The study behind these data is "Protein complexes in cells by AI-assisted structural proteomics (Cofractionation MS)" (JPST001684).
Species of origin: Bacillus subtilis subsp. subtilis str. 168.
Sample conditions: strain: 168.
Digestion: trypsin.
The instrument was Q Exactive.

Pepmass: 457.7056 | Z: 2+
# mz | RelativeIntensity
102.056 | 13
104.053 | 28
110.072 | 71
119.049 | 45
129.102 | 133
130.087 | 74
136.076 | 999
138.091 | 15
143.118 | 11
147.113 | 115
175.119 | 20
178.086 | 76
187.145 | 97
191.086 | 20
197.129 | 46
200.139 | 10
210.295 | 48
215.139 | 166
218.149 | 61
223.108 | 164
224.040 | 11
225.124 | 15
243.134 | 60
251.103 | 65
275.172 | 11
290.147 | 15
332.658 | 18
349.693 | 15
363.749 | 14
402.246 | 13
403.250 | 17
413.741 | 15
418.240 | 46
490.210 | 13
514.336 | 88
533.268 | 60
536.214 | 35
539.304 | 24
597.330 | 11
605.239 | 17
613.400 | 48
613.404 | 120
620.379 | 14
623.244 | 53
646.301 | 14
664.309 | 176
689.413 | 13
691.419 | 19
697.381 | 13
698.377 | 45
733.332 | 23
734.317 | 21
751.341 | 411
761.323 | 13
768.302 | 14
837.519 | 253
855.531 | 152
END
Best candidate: YSMDRDK
Confidence: 0.99
Mods: none
Molecular formula: C37H59N11O14S
Precursor error: +0.3 ppm
Backbone bonds with an ion: 5 of 6
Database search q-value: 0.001
Residues the ladder does not order: R5-D6
Marked peaks:
147.11  y1
418.24  y3
533.27  y4
664.31  y5
332.66  y5^2
751.34  y6
251.10  b2
768.30  b6
129.10  y1-H2O
130.09  y1-NH3
646.30  y5-H2O
733.33  y6-H2O
734.32  y6-NH3
223.11  a2
490.21  int. SMDR
104.05  Imm-M
136.08  Imm-Y